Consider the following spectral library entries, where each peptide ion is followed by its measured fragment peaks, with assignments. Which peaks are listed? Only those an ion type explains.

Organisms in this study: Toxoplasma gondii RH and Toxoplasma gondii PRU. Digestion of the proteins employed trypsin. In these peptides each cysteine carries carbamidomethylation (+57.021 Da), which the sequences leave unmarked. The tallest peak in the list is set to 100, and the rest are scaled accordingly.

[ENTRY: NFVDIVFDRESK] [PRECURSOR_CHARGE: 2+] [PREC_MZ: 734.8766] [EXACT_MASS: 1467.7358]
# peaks
120.081	2 "F immonium"
234.124	15 "a2"
262.119	9 "b2"
344.161	2 "b3-NH3"
361.187	7 "b3"
391.194	1 "y6(2+)"
459.188	2 "b4-NH3"
476.213	3 "b4"
519.289	9 "y4"
554.787	1 "y9(2+)"
604.321	2 "y10(2+)"
634.317	4 "y5"
781.385	30 "y6"
880.454	47 "y7"
993.537	36 "y8"
1108.564	100 "y9"
1207.635	53 "y10"
$$$$
ID confidence: near certain